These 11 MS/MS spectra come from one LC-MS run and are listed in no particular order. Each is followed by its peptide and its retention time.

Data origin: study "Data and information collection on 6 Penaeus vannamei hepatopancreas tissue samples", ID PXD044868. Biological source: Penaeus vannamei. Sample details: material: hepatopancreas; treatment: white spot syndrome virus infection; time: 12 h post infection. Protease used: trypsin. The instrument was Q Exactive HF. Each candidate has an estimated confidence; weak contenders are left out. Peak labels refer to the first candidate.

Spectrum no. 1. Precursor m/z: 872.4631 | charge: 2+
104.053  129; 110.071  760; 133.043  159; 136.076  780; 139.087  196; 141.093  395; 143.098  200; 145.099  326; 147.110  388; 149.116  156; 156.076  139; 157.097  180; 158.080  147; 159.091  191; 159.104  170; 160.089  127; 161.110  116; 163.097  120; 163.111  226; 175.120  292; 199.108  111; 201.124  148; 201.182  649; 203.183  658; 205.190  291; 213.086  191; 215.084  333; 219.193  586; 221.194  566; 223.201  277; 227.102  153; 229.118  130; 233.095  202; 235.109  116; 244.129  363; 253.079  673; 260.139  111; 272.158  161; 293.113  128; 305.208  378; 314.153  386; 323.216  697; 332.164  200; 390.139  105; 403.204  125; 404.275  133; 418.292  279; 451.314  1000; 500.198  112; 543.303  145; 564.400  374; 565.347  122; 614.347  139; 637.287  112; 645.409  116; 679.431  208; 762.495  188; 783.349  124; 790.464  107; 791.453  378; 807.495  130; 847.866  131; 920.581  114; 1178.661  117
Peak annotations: 451.31 = y1, 564.40 = y2, 679.43 = y3, 807.50 = y4, 920.58 = y5, 1178.66 = y7, 233.10 = b2, 332.16 = b3, 403.20 = b4, 790.46 = y4-17, 215.08 = b2-18, 314.15 = b3-18, 104.05 = immonium M, 136.08 = immonium Y
Match: MTVAYEELQDLK[iTRAQ8plex]
Confidence in the match: very high, 99%
tR = 45.0 min

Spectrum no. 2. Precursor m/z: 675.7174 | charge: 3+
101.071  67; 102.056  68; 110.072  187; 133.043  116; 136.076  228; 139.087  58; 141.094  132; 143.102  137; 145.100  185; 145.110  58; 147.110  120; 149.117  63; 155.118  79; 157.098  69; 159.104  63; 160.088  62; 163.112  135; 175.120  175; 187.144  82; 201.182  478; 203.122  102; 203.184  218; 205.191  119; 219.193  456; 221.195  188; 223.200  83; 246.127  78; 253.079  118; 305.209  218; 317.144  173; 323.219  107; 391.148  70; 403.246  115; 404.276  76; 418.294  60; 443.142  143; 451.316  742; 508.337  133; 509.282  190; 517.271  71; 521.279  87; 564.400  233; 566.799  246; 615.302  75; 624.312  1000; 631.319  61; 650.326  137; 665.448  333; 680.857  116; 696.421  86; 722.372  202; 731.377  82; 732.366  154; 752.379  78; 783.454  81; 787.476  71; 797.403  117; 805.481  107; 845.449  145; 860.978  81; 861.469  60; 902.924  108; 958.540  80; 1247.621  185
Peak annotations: 451.32 = y1, 564.40 = y2, 665.45 = y3, 805.48 = b5, 403.25 = b5^2, 509.28 = b7^2, 566.80 = b8^2, 1247.62 = b9, 624.31 = b9^2, 680.86 = b10^2, 731.38 = b11^2, 787.48 = b5-18, 615.30 = b9-18^2, 722.37 = b11-18^2, 443.14 = int. PDDD
Match: [iTRAQ8plex]-RGSLSPDDDITLK[iTRAQ8plex]
Confidence in the match: very high, 99%
tR = 32.7 min

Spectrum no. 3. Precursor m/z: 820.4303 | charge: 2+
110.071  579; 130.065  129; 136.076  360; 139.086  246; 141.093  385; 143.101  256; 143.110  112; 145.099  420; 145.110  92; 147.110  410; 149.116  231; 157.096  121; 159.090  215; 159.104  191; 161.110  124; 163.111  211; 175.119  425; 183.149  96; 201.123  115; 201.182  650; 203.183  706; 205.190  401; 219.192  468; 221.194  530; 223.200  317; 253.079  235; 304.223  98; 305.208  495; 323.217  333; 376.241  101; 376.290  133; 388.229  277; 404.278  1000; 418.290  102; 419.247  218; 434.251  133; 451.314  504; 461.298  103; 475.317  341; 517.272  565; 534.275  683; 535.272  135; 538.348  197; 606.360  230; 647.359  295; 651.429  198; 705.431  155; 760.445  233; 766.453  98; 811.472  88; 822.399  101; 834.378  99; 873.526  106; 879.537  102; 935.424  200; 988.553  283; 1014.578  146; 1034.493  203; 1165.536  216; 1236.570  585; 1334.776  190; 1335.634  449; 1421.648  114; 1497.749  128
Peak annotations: 175.12 = y1, 388.23 = y4, 517.27 = y5, 834.38 = y8, 935.42 = y9, 1034.49 = y10, 1165.54 = y11, 1236.57 = y12, 404.28 = b1, 475.32 = b2, 606.36 = b3, 705.43 = b4, 376.29 = a1
Match: [iTRAQ8plex]-VAMVTAMDEGVGR
Confidence in the match: very high, 99%
tR = 46.1 min

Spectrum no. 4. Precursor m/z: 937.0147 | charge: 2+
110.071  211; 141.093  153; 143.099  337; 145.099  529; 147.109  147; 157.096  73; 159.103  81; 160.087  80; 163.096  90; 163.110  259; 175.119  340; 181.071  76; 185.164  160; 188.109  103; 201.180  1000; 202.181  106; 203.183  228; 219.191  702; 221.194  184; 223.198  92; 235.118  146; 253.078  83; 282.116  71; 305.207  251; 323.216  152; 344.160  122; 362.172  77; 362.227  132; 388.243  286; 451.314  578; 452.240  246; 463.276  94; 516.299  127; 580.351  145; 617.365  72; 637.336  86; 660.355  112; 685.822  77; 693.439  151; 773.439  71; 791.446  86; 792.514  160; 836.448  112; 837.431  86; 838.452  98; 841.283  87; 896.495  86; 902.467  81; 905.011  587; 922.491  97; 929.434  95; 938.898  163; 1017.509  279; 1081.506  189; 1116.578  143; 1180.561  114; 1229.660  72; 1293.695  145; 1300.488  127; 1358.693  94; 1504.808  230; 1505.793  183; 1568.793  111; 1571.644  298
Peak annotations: 451.31 = y1, 580.35 = y2, 693.44 = y3, 792.51 = y4, 1293.70 = y9, 452.24 = b1, 637.34 = b3, 837.43 = b5, 1081.51 = b7, 1180.56 = b8, 516.30 = b2-64, 660.36 = b4-64, 773.44 = b5-64, 1017.51 = b7-64, 1229.66 = b9-64, 1358.69 = b10-64, 305.21 = cleaved tag
Match: [iTRAQ8plex]-M[Oxidation]QGSIEDVIEK[iTRAQ8plex]
Confidence in the match: very high, 99%
tR = 36.9 min

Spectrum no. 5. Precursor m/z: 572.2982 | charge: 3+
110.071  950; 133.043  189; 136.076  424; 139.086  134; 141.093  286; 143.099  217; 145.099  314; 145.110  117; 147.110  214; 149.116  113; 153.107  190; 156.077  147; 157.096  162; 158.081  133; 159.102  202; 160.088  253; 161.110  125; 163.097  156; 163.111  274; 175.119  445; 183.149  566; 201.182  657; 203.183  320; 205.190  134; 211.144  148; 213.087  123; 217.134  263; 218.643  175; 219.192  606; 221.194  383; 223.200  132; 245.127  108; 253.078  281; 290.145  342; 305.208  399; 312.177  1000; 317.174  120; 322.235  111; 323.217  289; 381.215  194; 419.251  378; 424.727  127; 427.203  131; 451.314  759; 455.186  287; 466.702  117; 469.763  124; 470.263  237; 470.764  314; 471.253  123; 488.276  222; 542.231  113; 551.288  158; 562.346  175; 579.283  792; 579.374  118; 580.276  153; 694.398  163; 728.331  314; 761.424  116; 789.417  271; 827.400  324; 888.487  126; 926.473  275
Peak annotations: 175.12 = y1, 312.18 = y2, 427.20 = y3, 542.23 = y4, 728.33 = y6, 827.40 = y7, 926.47 = y8, 419.25 = b1, 579.28 = b2, 789.42 = b4, 888.49 = b5, 551.29 = a2, 761.42 = a4, 110.07 = immonium H, 133.04 = immonium C(cam)
Match: [iTRAQ8plex]-NC[Carbamidomethyl]PIVVSVDDHR
Confidence in the match: very high, 99%
tR = 29.3 min

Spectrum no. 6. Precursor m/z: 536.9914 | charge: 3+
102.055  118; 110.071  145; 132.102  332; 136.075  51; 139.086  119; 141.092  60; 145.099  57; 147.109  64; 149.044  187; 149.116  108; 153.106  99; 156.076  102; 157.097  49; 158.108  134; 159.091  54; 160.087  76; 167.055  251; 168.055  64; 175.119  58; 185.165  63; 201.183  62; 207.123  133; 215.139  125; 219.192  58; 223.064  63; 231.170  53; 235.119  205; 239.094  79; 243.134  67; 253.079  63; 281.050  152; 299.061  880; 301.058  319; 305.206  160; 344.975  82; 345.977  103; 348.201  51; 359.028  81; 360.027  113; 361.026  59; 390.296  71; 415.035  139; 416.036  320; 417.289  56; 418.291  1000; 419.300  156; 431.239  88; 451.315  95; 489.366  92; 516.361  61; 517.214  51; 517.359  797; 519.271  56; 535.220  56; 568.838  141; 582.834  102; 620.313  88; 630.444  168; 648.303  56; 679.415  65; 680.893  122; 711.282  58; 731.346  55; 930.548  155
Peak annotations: 132.10 = y1, 231.17 = y2, 679.42 = y6, 418.29 = b1, 517.36 = b2, 630.44 = b3, 930.55 = b6, 582.83 = b8^2, 680.89 = b10-18^2, 390.30 = a1, 489.37 = a2, 348.20 = int. PHL, 102.06 = immonium E, 110.07 = immonium H
Match: [iTRAQ8plex]-LVIEGNPHLTVL
Confidence in the match: very high, 99%
tR = 50.9 min

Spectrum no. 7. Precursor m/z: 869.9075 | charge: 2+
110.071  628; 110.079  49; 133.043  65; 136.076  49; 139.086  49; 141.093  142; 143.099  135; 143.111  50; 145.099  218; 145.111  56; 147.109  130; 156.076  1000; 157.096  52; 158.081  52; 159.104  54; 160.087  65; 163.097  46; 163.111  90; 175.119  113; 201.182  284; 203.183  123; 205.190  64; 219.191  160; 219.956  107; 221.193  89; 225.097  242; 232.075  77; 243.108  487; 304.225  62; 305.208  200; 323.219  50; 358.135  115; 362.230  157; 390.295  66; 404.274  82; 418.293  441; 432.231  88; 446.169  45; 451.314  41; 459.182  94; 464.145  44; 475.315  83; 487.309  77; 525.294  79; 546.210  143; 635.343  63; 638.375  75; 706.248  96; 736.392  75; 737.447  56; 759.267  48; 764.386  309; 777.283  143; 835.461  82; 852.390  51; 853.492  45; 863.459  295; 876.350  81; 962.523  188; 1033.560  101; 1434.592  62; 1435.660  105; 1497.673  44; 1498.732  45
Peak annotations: 156.08 = y1, 243.11 = y2, 358.14 = y3, 459.18 = y4, 546.21 = y5, 706.25 = y6, 777.28 = y7, 876.35 = y8, 418.29 = b1, 475.32 = b2, 635.34 = b3, 764.39 = b4, 863.46 = b5, 962.52 = b6, 1033.56 = b7, 225.10 = y2-18, 759.27 = y7-18, 390.30 = a1, 736.39 = a4, 835.46 = a5, 232.08 = int. AC[Carbamidomethyl], 446.17 = int. GC[Carbamidomethyl]EV, 464.15 = int. C[Carbamidomethyl]STD, 110.07 = immonium H, 133.04 = immonium C(cam)
Match: [iTRAQ8plex]-IGC[Carbamidomethyl]EVVAC[Carbamidomethyl]STDSH
Confidence in the match: very high, 99%
tR = 32.6 min

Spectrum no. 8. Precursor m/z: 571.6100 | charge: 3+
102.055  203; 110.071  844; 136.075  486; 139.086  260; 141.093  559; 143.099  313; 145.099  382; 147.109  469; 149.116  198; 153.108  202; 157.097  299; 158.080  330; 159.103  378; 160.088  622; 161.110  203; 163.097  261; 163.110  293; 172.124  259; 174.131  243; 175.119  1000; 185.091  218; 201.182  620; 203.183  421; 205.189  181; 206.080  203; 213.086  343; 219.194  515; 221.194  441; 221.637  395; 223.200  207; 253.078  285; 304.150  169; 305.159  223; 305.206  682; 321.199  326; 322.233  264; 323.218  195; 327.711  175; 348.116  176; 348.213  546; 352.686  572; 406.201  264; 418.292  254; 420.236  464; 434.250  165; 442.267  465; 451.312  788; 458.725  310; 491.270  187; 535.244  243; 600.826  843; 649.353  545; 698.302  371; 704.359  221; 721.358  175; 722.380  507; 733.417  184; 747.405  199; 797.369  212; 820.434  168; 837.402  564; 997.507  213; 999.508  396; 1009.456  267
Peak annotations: 175.12 = y1, 160.09 = y3^2, 406.20 = y4, 535.24 = y5, 698.30 = y6, 797.37 = y7, 1009.46 = y9, 442.27 = b1, 221.64 = b1^2, 704.36 = b3, 352.69 = b3^2, 458.73 = b5^2, 997.51 = b6-18, 102.06 = immonium E, 110.07 = immonium H, 136.08 = immonium Y
Match: [iTRAQ8plex]-HFDPDVYESSGR
Confidence in the match: very high, 99%
tR = 30.1 min

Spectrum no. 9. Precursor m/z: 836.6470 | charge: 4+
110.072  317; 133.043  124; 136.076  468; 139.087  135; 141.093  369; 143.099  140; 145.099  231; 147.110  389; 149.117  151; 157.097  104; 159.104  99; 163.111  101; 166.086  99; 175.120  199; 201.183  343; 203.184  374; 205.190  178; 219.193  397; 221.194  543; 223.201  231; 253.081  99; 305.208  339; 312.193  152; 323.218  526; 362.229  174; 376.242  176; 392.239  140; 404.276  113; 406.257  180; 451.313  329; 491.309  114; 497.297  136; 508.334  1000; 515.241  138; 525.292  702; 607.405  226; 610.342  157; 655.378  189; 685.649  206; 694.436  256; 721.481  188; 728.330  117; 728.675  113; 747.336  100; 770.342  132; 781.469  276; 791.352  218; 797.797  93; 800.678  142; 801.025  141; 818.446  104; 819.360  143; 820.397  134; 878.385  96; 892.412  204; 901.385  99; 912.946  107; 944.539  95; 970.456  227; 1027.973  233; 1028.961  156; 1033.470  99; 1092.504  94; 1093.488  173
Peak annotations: 451.31 = y1, 508.33 = y2, 607.41 = y3, 694.44 = y4, 781.47 = y5, 944.54 = y6, 406.26 = b1, 912.95 = b12^2, 970.46 = b13^2, 1027.97 = b14^2, 685.65 = b14^3, 728.33 = b15^3, 747.34 = b16^3, 800.68 = b17^3, 491.31 = y2-17, 110.07 = immonium H, 133.04 = immonium C(cam), 136.08 = immonium Y, 305.21 = cleaved tag
Match: [iTRAQ8plex]-TNERDYIHFTQDDN[Deamidated]QGC[Carbamidomethyl]YSSVGK[iTRAQ8plex]
Confidence in the match: high, 90%
Lower-ranked matches: [iTRAQ8plex]-TNERDYIHFTQDDNQGC[Carbamidomethyl]YSSVGK[iTRAQ8plex] as its M+1 isotope (very low, 5%)
Deamidation and a 13C precursor both add about 1 Da.
tR = 31.1 min

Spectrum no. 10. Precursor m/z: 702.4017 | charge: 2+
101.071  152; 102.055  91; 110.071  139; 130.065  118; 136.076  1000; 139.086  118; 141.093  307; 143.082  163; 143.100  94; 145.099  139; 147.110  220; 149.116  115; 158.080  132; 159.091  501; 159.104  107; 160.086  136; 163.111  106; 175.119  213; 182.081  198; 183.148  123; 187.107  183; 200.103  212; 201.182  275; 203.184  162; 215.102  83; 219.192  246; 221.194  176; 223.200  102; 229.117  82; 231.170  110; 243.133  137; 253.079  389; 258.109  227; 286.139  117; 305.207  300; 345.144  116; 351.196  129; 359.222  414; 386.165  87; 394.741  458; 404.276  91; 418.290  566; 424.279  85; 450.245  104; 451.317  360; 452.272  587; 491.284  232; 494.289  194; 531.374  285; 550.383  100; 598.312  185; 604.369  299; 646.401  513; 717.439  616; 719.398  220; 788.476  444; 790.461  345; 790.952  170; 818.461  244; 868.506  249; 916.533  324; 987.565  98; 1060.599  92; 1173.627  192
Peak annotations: 231.17 = y2, 418.29 = b1, 531.37 = b2, 646.40 = b3, 717.44 = b4, 788.48 = b5, 916.53 = b6, 987.57 = b7, 1173.63 = b9, 598.31 = y6-18, 286.14 = int. ADV, 386.17 = int. DAAQ, 101.07 = immonium Q, 305.21 = cleaved tag
Match: [iTRAQ8plex]-LLDAAQAADVL
Confidence in the match: very high, 99%
tR = 55.5 min

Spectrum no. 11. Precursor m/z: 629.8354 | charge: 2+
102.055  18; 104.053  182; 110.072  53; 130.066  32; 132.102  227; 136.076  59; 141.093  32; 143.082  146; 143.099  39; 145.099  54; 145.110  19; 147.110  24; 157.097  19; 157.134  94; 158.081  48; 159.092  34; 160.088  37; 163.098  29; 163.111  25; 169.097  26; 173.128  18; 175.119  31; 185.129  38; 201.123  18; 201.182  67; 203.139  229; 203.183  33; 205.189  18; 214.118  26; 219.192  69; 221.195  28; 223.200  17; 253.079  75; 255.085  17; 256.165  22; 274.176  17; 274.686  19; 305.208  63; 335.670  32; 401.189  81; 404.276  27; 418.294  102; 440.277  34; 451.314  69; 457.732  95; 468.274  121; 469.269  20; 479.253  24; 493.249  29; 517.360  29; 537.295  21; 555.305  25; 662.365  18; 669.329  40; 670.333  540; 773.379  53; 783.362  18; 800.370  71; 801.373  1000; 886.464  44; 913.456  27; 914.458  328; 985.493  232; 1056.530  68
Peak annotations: 132.10 = y1, 203.14 = y2, 274.18 = y3, 468.27 = b1, 555.31 = b2, 670.33 = b3, 801.37 = b4, 914.46 = b5, 985.49 = b6, 1056.53 = b7, 185.13 = y2-18, 256.17 = y3-18, 773.38 = y8-18, 537.30 = b2-18, 783.36 = b4-18, 440.28 = a1, 886.46 = a5, 143.08 = int. AA, 214.12 = int. AAA, 104.05 = immonium M, 136.08 = immonium Y
Match: [iTRAQ8plex]-YSDMIAAAI
Confidence in the match: very high, 99%
tR = 53.7 min